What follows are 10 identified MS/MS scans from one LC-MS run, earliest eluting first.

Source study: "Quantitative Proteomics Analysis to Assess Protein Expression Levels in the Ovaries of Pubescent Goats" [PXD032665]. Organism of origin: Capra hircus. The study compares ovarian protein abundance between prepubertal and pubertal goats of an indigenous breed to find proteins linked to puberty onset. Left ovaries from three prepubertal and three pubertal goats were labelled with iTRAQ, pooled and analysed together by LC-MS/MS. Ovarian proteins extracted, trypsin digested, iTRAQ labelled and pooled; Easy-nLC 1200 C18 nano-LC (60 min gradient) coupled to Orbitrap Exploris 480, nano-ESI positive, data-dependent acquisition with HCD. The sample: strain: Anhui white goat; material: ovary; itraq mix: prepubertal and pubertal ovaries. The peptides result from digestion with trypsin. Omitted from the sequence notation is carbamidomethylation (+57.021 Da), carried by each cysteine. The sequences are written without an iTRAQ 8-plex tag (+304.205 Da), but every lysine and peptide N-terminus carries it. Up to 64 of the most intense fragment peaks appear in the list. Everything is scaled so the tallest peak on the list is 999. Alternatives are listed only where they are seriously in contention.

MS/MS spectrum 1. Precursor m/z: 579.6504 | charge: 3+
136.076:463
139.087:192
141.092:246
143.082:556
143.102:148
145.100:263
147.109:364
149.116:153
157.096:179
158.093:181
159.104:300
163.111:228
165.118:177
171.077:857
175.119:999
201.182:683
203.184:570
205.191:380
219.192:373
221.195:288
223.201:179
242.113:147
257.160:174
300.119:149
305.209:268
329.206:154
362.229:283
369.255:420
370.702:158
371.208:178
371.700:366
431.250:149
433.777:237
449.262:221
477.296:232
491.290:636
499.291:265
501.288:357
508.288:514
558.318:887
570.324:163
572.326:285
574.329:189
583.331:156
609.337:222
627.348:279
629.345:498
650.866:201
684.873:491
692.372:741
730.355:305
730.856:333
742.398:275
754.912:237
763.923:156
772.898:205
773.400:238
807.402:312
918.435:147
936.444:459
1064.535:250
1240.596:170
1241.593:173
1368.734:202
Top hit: KEDM[Oxidation]TYAVR
Certainty: 99%
Molecular formula: C61[13C]14H125N19[15N]2O23S
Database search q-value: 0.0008
Fragment ions:
- y1, 175.119
- y4, 508.288
- y5, 609.337
- b1^2, 369.255
- b2^2, 433.777
- b3^2, 491.290
- y1-NH3, 158.093
- y2-NH3, 257.160
- y6-CH4SO, 692.372
- y8-CH4SO, 936.444
- b8-NH3^2, 773.400
- precursor-CH4SO^3, 558.318
- imm. Y, 136.076
- tag ion, 305.209

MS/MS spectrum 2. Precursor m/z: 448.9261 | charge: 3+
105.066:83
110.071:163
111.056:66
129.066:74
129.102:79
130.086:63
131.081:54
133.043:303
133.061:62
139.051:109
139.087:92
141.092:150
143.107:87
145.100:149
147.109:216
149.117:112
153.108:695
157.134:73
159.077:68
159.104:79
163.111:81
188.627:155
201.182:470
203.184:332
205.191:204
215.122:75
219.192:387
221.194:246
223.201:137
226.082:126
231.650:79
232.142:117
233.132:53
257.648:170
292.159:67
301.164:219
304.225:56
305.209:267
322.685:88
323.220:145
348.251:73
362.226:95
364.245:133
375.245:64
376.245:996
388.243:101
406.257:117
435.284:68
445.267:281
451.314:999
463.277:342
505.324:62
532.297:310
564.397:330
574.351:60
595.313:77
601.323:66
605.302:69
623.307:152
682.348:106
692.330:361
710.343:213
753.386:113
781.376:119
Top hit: ASCSALK
Certainty: 99%
Molecular formula: C43[13C]14H101N15[15N]2O17S
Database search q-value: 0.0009
Fragment ions:
- y1, 451.314
- y2, 564.397
- b1, 376.245
- b2, 463.277
- b3, 623.307
- b4, 710.343
- b5, 781.376
- b2-H2O, 445.267
- b3-H2O, 605.302
- b4-H2O, 692.330
- a1, 348.251
- a2, 435.284
- a3, 595.313
- a4, 682.348
- imm. C(cam), 133.043
- tag ion, 305.209

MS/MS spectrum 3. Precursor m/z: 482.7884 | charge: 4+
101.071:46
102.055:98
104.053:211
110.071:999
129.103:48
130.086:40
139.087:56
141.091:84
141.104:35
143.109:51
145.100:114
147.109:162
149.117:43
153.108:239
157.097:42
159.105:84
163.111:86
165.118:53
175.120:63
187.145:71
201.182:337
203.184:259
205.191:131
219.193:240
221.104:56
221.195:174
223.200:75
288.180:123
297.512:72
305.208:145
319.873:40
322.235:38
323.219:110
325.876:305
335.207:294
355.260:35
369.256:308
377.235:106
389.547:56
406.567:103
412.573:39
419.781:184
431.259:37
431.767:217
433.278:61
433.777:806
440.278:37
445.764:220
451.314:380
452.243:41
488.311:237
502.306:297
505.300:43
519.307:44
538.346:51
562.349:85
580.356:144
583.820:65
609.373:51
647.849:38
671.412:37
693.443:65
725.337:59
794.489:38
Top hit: KEHMTLEK
Certainty: 99%
Molecular formula: C64[13C]21H146N21[15N]3O23S
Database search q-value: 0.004
Fragment ions:
- y1, 451.314
- y2, 580.356
- y3, 693.443
- y4, 794.489
- b1^2, 369.256
- b2^2, 433.777
- b3^2, 502.306
- b3^3, 335.207
- b5^3, 412.573
- y2-H2O, 562.349
- imm. E, 102.055
- imm. M, 104.053
- imm. H, 110.071
- tag ion, 305.208

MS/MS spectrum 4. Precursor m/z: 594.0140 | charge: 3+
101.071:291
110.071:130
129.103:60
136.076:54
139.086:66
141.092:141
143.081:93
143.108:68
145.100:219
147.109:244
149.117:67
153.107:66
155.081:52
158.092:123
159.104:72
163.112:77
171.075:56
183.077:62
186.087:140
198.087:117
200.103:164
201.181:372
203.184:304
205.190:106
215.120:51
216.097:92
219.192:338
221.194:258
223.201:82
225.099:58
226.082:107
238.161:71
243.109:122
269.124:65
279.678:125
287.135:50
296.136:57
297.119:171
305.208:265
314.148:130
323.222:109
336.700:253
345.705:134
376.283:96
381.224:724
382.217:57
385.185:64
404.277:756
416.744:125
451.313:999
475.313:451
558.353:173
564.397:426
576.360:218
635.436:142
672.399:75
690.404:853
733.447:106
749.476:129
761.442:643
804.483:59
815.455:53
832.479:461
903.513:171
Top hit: VATNAAAQNAIK
Certainty: 90%
Molecular formula: C63[13C]14H134N22[15N]2O23
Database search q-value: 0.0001
Fragment ions:
- y1, 451.313
- y2, 564.397
- y3, 635.436
- y4, 749.476
- b1, 404.277
- b2, 475.313
- b3, 576.360
- b4, 690.404
- b5, 761.442
- b6, 832.479
- b7, 903.513
- b3-H2O, 558.353
- b4-H2O, 672.399
- b6-NH3, 815.455
- a1, 376.283
- a5, 733.447
- a6, 804.483
- AA internal, 143.081
- NA-CO internal, 158.092
- NA internal, 186.087
- TN-H2O internal, 198.087
- AQ internal, 200.103
- TN internal, 216.097
- QN internal, 243.109
- ATN-H2O internal, 269.124
- ATN internal, 287.135
- imm. Q, 101.071
- tag ion, 305.208

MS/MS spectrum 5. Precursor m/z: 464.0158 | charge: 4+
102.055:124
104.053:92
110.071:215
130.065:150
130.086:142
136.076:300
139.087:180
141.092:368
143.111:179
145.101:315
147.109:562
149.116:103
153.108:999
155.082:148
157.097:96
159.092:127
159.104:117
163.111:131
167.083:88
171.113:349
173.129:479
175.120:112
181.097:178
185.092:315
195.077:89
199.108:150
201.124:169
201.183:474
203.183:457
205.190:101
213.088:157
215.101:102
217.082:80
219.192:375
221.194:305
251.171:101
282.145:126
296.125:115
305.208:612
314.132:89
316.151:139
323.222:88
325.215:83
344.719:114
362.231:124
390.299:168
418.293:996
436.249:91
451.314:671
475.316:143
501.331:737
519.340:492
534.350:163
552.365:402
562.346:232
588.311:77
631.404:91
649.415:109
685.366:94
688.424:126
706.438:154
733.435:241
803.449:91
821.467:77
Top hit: ITVDPTTDGPTK
Certainty: 99%
Molecular formula: C67[13C]14H137N19[15N]2O27
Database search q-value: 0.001
Fragment ions:
- y1, 451.314
- y2, 552.365
- y3, 649.415
- y3^2, 325.215
- y4, 706.438
- y5, 821.467
- b1, 418.293
- b2, 519.340
- b4, 733.435
- y2-H2O, 534.350
- y3-H2O, 631.404
- y4-H2O, 688.424
- y4-H2O^2, 344.719
- y5-H2O, 803.449
- b2-H2O, 501.331
- a1, 390.299
- DPT-H2O internal, 296.125
- DPT internal, 314.132
- TVD internal, 316.151
- tag ion, 305.208

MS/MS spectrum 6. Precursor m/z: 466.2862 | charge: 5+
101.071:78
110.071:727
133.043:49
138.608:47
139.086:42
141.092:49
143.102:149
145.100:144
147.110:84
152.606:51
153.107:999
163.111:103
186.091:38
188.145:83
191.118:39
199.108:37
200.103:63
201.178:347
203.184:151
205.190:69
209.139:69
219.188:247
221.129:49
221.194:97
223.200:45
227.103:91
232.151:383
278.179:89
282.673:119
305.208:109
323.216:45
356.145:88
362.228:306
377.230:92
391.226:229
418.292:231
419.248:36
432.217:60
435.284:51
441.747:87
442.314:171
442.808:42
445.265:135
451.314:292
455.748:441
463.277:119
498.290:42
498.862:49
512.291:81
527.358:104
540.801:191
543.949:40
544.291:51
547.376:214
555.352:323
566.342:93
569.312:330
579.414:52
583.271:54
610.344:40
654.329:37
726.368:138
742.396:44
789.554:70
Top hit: LHPEELGGPPLKK
Certainty: 99%
Molecular formula: C86[13C]21H179N26[15N]3O27
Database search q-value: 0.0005
Fragment ions:
- y1, 451.314
- y2^2, 442.314
- y4^2, 547.376
- b1, 418.292
- b2, 555.352
- b2^2, 278.179
- b4^2, 391.226
- b5^2, 455.748
- b6^2, 512.291
- b7^2, 540.801
- b8^2, 569.312
- a2, 527.358
- PEE internal, 356.145
- PEELGG internal, 583.271
- imm. H, 110.071

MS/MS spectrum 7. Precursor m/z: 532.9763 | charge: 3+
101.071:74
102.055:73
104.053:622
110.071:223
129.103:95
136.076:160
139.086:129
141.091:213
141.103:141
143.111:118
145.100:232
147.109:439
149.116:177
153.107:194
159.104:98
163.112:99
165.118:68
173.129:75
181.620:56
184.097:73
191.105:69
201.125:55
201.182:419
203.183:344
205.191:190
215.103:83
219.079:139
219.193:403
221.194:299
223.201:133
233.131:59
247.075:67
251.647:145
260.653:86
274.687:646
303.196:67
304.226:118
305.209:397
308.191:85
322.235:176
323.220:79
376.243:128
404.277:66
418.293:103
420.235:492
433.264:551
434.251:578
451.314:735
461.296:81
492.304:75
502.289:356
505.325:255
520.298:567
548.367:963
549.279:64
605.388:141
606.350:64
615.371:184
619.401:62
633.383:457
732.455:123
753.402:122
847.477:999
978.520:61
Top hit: QSLVDMAPK
Certainty: 99%
Molecular formula: C56[13C]14H121N17[15N]2O20S
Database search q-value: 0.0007
Fragment ions:
- y1, 451.314
- y2, 548.367
- y2^2, 274.687
- y3, 619.401
- b1, 433.264
- b2, 520.298
- b3, 633.383
- b4, 732.455
- b5, 847.477
- b6, 978.520
- b2-H2O, 502.289
- b3-H2O, 615.371
- a2, 492.304
- a3, 605.388
- VD internal, 215.103
- DM-CO internal, 219.079
- DM internal, 247.075
- imm. Q, 101.071
- imm. M, 104.053
- tag ion, 305.209

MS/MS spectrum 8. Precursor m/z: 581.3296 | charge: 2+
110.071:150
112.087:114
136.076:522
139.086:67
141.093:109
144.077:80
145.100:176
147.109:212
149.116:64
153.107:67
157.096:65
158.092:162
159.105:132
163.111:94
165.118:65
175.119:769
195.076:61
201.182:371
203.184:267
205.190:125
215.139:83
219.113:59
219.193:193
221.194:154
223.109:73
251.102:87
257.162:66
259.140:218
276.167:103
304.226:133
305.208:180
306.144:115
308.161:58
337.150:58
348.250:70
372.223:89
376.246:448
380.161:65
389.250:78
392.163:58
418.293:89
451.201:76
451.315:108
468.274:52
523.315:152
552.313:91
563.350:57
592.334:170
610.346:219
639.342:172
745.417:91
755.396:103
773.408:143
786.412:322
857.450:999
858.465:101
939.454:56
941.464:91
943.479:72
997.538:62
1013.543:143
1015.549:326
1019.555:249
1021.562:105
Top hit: AFSYLTR
Certainty: 99%
Molecular formula: C47[13C]7H84N13[15N]O14
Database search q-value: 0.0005
Fragment ions:
- y1, 175.119
- y2, 276.167
- y3, 389.250
- y4, 552.313
- y5, 639.342
- y6, 786.412
- b1, 376.246
- b2, 523.315
- b3, 610.346
- b4, 773.408
- y1-NH3, 158.092
- y2-NH3, 259.140
- y3-NH3, 372.223
- b3-H2O, 592.334
- b4-H2O, 755.396
- a1, 348.250
- a4, 745.417
- imm. R-NH3, 112.087
- imm. Y, 136.076

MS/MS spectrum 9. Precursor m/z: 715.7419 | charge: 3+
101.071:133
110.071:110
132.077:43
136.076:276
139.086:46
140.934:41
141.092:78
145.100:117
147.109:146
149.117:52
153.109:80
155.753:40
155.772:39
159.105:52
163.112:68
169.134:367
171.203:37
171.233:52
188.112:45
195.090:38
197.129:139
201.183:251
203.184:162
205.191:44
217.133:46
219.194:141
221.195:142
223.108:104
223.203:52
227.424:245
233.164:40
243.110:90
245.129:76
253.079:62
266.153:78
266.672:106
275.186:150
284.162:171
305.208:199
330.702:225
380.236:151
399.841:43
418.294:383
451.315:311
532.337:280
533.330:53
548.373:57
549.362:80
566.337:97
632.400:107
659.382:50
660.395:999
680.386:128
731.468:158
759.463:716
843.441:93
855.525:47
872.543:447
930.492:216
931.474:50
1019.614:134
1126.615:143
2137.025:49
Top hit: LNQVIFPVSYNDK
Certainty: 99%
Molecular formula: C85[13C]14H157N23[15N]2O27
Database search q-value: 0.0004
Fragment ions:
- y1, 451.315
- y2, 566.337
- y3, 680.386
- y4, 843.441
- y5, 930.492
- y7, 1126.615
- b1, 418.294
- b2, 532.337
- b3, 660.395
- b4, 759.463
- b5, 872.543
- b6, 1019.614
- b5-NH3, 855.525
- a3, 632.400
- a4, 731.468
- PV-CO internal, 169.134
- PV internal, 197.129
- FP-CO internal, 217.133
- NQ internal, 243.110
- FP internal, 245.129
- imm. Q, 101.071
- imm. Y, 136.076

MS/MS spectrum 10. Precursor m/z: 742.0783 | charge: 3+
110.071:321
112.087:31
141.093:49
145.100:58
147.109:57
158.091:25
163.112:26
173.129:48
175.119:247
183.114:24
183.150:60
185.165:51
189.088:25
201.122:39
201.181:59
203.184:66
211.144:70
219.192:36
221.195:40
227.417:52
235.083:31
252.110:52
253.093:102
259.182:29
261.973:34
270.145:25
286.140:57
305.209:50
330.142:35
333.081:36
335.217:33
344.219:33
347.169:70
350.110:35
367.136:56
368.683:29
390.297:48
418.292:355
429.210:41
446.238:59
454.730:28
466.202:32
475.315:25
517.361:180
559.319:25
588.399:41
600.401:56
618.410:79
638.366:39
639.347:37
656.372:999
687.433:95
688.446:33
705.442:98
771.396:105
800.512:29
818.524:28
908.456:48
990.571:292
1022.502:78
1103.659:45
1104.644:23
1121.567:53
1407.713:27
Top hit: LVTSIGDIVNHDPIVGDR
Certainty: 99%
Molecular formula: C90[13C]7H162N27[15N]O31
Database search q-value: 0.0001
Fragment ions:
- y1, 175.119
- y3, 347.169
- y4, 446.238
- y5, 559.319
- y6, 656.372
- y7, 771.396
- y8, 908.456
- y8^2, 454.730
- y9, 1022.502
- y10, 1121.567
- b1, 418.292
- b2, 517.361
- b3, 618.410
- b4, 705.442
- b5, 818.524
- b7, 990.571
- b8, 1103.659
- y1-NH3, 158.091
- y3-NH3, 330.142
- y4-NH3, 429.210
- y6-H2O, 638.366
- y6-NH3, 639.347
- b3-H2O, 600.401
- b4-H2O, 687.433
- b5-H2O, 800.512
- a1, 390.297
- VT-CO internal, 173.129
- PI-CO internal, 183.150
- TS internal, 189.088
- VT internal, 201.122
- PI internal, 211.144
- NH internal, 252.110
- HD internal, 253.093
- IGD internal, 286.140
- NHD internal, 367.136
- VNHD internal, 466.202
- imm. H, 110.071
- imm. R-NH3, 112.087
- tag ion, 305.209